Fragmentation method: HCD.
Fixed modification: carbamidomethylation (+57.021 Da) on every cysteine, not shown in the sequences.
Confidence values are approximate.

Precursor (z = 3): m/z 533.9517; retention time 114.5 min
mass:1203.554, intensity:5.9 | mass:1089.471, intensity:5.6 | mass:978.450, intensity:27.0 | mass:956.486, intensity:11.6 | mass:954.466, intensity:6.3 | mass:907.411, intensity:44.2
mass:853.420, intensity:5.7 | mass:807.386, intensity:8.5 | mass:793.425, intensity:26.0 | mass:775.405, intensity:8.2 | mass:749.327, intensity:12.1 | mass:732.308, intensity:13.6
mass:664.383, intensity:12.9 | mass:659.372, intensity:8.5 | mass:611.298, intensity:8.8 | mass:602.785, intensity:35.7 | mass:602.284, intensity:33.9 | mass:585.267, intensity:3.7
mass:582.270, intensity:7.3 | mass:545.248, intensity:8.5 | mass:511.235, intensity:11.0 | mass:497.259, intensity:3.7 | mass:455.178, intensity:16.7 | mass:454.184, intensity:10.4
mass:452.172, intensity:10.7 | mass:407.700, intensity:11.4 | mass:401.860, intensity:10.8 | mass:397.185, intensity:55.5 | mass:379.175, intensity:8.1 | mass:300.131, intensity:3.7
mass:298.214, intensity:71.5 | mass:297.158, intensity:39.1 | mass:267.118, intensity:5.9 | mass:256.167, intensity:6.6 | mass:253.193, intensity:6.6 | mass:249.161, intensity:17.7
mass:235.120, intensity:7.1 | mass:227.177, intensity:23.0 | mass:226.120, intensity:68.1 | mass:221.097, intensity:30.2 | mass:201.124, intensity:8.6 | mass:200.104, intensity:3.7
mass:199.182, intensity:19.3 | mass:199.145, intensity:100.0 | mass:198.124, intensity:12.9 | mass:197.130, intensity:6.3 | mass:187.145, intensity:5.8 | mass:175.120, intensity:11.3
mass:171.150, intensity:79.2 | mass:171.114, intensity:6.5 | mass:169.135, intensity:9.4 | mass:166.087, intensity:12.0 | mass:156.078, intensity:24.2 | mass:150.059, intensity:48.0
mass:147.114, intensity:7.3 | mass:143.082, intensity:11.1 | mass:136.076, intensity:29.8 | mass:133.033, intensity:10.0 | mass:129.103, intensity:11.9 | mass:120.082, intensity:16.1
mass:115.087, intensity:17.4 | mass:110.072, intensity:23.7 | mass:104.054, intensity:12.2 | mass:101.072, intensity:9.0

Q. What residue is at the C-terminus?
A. Histidine (H)

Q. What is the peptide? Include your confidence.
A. VVVVPQAPEFHPGSH (confident, 99%)

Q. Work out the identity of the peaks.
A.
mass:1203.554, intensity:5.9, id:y11 | mass:1089.471, intensity:5.6, id:y10-NH3 | mass:978.450, intensity:27.0, id:y9 | mass:956.486, intensity:11.6, id:unassigned | mass:954.466, intensity:6.3, id:unassigned | mass:907.411, intensity:44.2, id:y8
mass:853.420, intensity:5.7, id:unassigned | mass:807.386, intensity:8.5, id:unassigned | mass:793.425, intensity:26.0, id:unassigned | mass:775.405, intensity:8.2, id:unassigned | mass:749.327, intensity:12.1, id:unassigned | mass:732.308, intensity:13.6, id:unassigned
mass:664.383, intensity:12.9, id:unassigned | mass:659.372, intensity:8.5, id:unassigned | mass:611.298, intensity:8.8, id:unassigned | mass:602.785, intensity:35.7, id:y11++ 13C | mass:602.284, intensity:33.9, id:y11++ | mass:585.267, intensity:3.7, id:unassigned
mass:582.270, intensity:7.3, id:unassigned | mass:545.248, intensity:8.5, id:y10-NH3++ | mass:511.235, intensity:11.0, id:int PEFH | mass:497.259, intensity:3.7, id:unassigned | mass:455.178, intensity:16.7, id:unassigned | mass:454.184, intensity:10.4, id:unassigned
mass:452.172, intensity:10.7, id:unassigned | mass:407.700, intensity:11.4, id:unassigned | mass:401.860, intensity:10.8, id:unassigned | mass:397.185, intensity:55.5, id:y4 | mass:379.175, intensity:8.1, id:y4-H2O | mass:300.131, intensity:3.7, id:y3
mass:298.214, intensity:71.5, id:b3 | mass:297.158, intensity:39.1, id:int PQA | mass:267.118, intensity:5.9, id:unassigned | mass:256.167, intensity:6.6, id:unassigned | mass:253.193, intensity:6.6, id:unassigned | mass:249.161, intensity:17.7, id:unassigned
mass:235.120, intensity:7.1, id:int HP | mass:227.177, intensity:23.0, id:unassigned | mass:226.120, intensity:68.1, id:int PQ | mass:221.097, intensity:30.2, id:unassigned | mass:201.124, intensity:8.6, id:unassigned | mass:200.104, intensity:3.7, id:int QA
mass:199.182, intensity:19.3, id:unassigned | mass:199.145, intensity:100.0, id:b2 | mass:198.124, intensity:12.9, id:int PQ-CO | mass:197.130, intensity:6.3, id:int VP | mass:187.145, intensity:5.8, id:unassigned | mass:175.120, intensity:11.3, id:unassigned
mass:171.150, intensity:79.2, id:a2 | mass:171.114, intensity:6.5, id:unassigned | mass:169.135, intensity:9.4, id:int VP-CO | mass:166.087, intensity:12.0, id:unassigned | mass:156.078, intensity:24.2, id:y1 | mass:150.059, intensity:48.0, id:unassigned
mass:147.114, intensity:7.3, id:unassigned | mass:143.082, intensity:11.1, id:unassigned | mass:136.076, intensity:29.8, id:unassigned | mass:133.033, intensity:10.0, id:unassigned | mass:129.103, intensity:11.9, id:unassigned | mass:120.082, intensity:16.1, id:imm(F)
mass:115.087, intensity:17.4, id:unassigned | mass:110.072, intensity:23.7, id:imm(H) | mass:104.054, intensity:12.2, id:unassigned | mass:101.072, intensity:9.0, id:imm(Q)

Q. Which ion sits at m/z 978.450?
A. Ion y9 is the peak at m/z 978.450: the last 9 residues (APEFHPGSH), charge 1+.

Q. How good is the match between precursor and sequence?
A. The error is +8.0 ppm relative to the theoretical m/z of 533.9475.